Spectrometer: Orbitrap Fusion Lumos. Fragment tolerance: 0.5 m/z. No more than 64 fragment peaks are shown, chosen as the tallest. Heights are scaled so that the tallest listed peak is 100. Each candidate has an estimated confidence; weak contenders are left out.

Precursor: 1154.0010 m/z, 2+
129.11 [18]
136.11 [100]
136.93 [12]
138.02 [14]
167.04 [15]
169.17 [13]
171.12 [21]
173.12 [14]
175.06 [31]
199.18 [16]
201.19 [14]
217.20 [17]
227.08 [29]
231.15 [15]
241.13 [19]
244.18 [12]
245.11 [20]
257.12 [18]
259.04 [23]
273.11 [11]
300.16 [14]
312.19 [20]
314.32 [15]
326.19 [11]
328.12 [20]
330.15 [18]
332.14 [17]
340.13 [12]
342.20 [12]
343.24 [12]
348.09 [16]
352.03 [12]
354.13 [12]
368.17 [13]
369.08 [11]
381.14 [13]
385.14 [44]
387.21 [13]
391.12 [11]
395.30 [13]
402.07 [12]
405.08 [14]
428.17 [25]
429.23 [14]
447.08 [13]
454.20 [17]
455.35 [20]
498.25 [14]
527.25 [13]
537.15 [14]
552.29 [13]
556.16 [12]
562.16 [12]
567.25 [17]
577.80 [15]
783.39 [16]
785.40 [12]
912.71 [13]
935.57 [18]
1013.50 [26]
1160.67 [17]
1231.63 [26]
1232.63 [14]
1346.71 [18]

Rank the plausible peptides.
{"STEESLSEDAFTESELS[Phospho]PIR": 0.98}

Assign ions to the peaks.
171.12 [b2-H2O], 175.06 [y1], 300.16 [b3-H2O], 368.17 [y3-NH3], 385.14 [y3], 447.08 [b4], 454.20 [y4-H3PO4], 552.29 [y4], 567.25 [y5-H3PO4], 783.39 [y7-H3PO4], 1013.50 [y9-H3PO4], 1160.67 [y10-H3PO4], 1231.63 [y11-H3PO4], 1232.63 [y11-H3PO4 isotope], 1346.71 [y12-H3PO4]

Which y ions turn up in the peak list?
y1, y3 and y4.

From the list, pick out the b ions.
b4.

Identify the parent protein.
Oxidation resistance protein 1 (Oxr1, Q4KMM3), residues 330 to 349.